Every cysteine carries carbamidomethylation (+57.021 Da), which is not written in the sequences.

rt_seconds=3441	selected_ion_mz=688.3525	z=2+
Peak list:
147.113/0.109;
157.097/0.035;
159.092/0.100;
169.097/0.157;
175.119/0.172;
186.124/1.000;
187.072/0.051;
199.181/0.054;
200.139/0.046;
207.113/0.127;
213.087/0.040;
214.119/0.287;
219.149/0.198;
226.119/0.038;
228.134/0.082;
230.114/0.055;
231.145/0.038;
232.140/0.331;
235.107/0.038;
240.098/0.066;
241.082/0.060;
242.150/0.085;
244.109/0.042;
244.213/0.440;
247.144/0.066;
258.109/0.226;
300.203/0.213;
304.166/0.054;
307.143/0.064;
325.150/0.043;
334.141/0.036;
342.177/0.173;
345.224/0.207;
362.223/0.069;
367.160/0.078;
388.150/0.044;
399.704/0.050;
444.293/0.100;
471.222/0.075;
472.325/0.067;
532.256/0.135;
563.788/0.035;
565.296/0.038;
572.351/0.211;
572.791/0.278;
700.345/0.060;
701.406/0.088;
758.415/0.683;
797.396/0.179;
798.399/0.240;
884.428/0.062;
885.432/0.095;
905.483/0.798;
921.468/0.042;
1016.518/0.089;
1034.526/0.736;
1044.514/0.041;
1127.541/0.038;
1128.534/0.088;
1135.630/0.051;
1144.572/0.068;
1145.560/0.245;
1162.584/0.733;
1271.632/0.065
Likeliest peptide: NVQEFGEQVIGR (confidence 99%)
Chemical formula: C59H94N18O20; Share of listed intensity explained: 66%; Cleavages seen: 9 of 11; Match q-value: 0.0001; Order taken from the database: N1-V2, G6-E7
Annotation: y1+ = 175.119, a2+ = 186.124, internal-GE = 187.072, internal-VQ-CO = 200.139, b2+ = 214.119, internal-VQ = 228.134, internal-QE-CO = 230.114, y2+ = 232.140, internal-QE-H2O = 240.098, internal-QE = 258.109, b3-NH3+ = 325.150, internal-EFG = 334.141, b3+ = 342.177, y3+ = 345.224, y4+ = 444.293, b4+ = 471.222, y5+ = 572.351, y10-H2O++ = 572.791, y7+ = 758.415, y8+ = 905.483, y9-H2O+ = 1016.518, y9+ = 1034.526, b10-NH3+ = 1127.541, b10+ = 1144.572, y10-NH3+ = 1145.560, y10+ = 1162.584

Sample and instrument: Species of origin: Entamoeba histolytica HM-1:IMSS. Protease used: trypsin. These spectra were measured on Orbitrap Fusion Lumos.